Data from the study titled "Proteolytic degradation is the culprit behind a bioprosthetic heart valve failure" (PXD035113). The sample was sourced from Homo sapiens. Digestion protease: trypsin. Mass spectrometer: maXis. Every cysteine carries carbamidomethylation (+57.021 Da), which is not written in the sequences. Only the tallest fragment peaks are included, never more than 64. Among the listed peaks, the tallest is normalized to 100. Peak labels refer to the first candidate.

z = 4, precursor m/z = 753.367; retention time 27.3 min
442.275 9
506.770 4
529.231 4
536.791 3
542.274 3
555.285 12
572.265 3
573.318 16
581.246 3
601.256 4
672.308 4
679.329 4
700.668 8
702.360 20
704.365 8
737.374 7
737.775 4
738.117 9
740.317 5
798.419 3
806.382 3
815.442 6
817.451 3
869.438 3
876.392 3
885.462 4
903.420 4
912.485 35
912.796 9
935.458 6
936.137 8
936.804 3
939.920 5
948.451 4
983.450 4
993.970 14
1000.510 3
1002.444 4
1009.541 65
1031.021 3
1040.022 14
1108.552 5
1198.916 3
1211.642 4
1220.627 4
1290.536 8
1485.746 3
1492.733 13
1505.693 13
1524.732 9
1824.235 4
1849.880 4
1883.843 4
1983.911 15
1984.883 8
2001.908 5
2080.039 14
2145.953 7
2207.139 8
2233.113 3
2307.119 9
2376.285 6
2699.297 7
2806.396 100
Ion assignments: {"442.275": "y4", "573.318": "y5 +M", "702.360": "y6 +E", "815.442": "y7 +L", "912.485": "y8 +P", "1009.541": "y9 +P", "1524.732": "y14", "1040.022": "y19 2+", "2207.139": "y20 +K", "2806.396": "y26", "936.137": "y26 3+", "2001.908": "b19", "798.419": "y7-NH3", "1031.021": "y19-H2O 2+", "740.317": "b8-CH4SO", "1983.911": "b19-H2O", "1984.883": "b19-NH3"}
Likeliest peptide: GM[Oxidation]ADQDGLKPTIDKPSEDSPPLEMLGPR [0.90]
Chemical formula: C127H208N34O46S2
Calculated mass: 3009.4423 Da
Intensity explained: 56%
Cleavages seen: 10 of 27
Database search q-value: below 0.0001
Source protein: Inter-alpha-trypsin inhibitor heavy chain H1 (ITIH1, P19827)
Position in protein: 613-640
Species: Homo sapiens